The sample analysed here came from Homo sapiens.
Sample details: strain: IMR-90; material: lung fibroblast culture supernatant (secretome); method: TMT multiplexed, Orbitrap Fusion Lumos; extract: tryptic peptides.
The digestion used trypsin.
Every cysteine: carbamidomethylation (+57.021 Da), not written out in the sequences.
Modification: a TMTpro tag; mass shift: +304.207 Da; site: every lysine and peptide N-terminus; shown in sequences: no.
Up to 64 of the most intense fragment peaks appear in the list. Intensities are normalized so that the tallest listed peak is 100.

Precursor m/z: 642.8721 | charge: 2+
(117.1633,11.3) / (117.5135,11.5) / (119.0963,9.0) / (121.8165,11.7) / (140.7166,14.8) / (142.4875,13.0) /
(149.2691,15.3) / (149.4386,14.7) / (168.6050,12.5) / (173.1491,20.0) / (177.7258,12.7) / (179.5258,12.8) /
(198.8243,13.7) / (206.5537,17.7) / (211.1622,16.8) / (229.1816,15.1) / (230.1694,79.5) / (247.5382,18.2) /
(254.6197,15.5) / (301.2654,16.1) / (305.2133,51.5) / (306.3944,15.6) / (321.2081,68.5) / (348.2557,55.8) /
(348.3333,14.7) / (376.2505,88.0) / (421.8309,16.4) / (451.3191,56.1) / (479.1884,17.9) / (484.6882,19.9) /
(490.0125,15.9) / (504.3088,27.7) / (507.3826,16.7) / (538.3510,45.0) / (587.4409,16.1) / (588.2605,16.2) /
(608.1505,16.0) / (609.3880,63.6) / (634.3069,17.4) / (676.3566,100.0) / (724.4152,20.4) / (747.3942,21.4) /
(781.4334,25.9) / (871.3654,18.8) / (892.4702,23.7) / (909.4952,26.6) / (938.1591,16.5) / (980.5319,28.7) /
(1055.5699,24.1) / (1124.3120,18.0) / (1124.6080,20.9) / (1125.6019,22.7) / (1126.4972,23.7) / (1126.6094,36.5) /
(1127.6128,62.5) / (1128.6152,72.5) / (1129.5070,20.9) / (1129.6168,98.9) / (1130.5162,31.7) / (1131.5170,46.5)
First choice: AQGDASK
Probability correct: 99%
Molecular formula: C42[13C]14H95N11[15N]4O18
Calculated mass: 1283.7331 Da
Precursor mass error: -2.7 ppm
Bond coverage: 6 of 6
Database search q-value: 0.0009
Source protein: Filamin-B (FLNB, O75369)
Location: 350-356
Observed mass: 1283.730 Da
Fragment assignments:
(117.1633,11.3) ? / (117.5135,11.5) ? / (119.0963,9.0) ? / (121.8165,11.7) ? / (140.7166,14.8) ? / (142.4875,13.0) ? /
(149.2691,15.3) ? / (149.4386,14.7) ? / (168.6050,12.5) ? / (173.1491,20.0) ? / (177.7258,12.7) ? / (179.5258,12.8) ? /
(198.8243,13.7) ? / (206.5537,17.7) ? / (211.1622,16.8) ? / (229.1816,15.1) ? / (230.1694,79.5) ? / (247.5382,18.2) ? /
(254.6197,15.5) ? / (301.2654,16.1) ? / (305.2133,51.5) intact tag / (306.3944,15.6) ? / (321.2081,68.5) ? / (348.2557,55.8) a1 /
(348.3333,14.7) ? / (376.2505,88.0) b1 / (421.8309,16.4) ? / (451.3191,56.1) y1 / (479.1884,17.9) ? / (484.6882,19.9) ? /
(490.0125,15.9) ? / (504.3088,27.7) b2 / (507.3826,16.7) ? / (538.3510,45.0) y2 / (587.4409,16.1) ? / (588.2605,16.2) ? /
(608.1505,16.0) ? / (609.3880,63.6) y3 / (634.3069,17.4) ? / (676.3566,100.0) b4 / (724.4152,20.4) y4 / (747.3942,21.4) b5 /
(781.4334,25.9) y5 / (871.3654,18.8) ? / (892.4702,23.7) y6-17 / (909.4952,26.6) y6 / (938.1591,16.5) ? / (980.5319,28.7) ? /
(1055.5699,24.1) ? / (1124.3120,18.0) ? / (1124.6080,20.9) ? / (1125.6019,22.7) ? / (1126.4972,23.7) ? / (1126.6094,36.5) ? /
(1127.6128,62.5) ? / (1128.6152,72.5) ? / (1129.5070,20.9) ? / (1129.6168,98.9) ? / (1130.5162,31.7) ? / (1131.5170,46.5) ?